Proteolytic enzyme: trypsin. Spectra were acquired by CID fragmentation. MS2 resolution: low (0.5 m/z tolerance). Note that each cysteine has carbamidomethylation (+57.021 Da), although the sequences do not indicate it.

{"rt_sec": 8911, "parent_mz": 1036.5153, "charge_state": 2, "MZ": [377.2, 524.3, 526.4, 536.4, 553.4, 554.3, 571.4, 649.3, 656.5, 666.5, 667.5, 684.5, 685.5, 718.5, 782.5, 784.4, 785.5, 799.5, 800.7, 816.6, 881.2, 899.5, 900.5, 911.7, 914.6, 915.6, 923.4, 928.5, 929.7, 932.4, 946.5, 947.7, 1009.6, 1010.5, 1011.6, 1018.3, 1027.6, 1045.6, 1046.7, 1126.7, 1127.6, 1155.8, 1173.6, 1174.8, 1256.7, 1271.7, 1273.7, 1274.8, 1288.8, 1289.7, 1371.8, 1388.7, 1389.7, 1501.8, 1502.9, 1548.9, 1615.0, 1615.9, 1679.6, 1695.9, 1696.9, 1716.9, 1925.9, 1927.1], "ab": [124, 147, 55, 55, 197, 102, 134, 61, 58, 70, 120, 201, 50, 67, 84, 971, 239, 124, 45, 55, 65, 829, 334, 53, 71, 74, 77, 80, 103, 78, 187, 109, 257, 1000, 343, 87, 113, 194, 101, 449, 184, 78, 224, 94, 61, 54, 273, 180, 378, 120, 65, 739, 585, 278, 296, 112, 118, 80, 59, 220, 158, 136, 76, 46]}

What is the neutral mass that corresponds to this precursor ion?
2071.016 Da, i.e. (m/z − 1.00728) × 2.

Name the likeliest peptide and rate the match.
NLETLIDFVQDPYFTEK
Confidence in the match: 99%

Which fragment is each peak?
377.2 is y(3) | 524.3 is y(4) | 784.4 is y(6) | 899.5 is y(7) | 1126.7 is y(9) | 1273.7 is y(10) | 1388.7 is y(11) | 1501.8 is y(12) | 1615.0 is y(13) | 571.4 is b(5) | 684.5 is b(6) | 799.5 is b(7) | 946.5 is b(8) | 1045.6 is b(9) | 1173.6 is b(10) | 1288.8 is b(11) | 1548.9 is b(13) | 1695.9 is b(14) | 1925.9 is b(16) | 1009.6 is y(8)-18 | 1010.5 is y(8)-17 | 1256.7 is y(10)-17 | 1371.8 is y(11)-17 | 553.4 is b(5)-18 | 666.5 is b(6)-18 | 667.5 is b(6)-17 | 782.5 is b(7)-17 | 928.5 is b(8)-18 | 1155.8 is b(10)-18 | 1271.7 is b(11)-17 | 656.5 is a(6) | 685.5 is b(6) iso1 | 785.5 is y(6) iso1 | 900.5 is y(7) iso1 | 947.7 is b(8) iso1 | 1011.6 is y(8)-17 iso1 | 1046.7 is b(9) iso1 | 1127.6 is y(9) iso1 | 1174.8 is b(10) iso1 | 1274.8 is y(10) iso1 | 1289.7 is b(11) iso1 | 1389.7 is y(11) iso1 | 1502.9 is y(12) iso1 | 1615.9 is y(13) iso1 | 1696.9 is b(14) iso1 | 1927.1 is b(16) iso1

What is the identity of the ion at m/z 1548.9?
The peak at m/z 1548.9 is the ion b(13), which here means the first 13 residues (NLETLIDFVQDPY), charge 1+.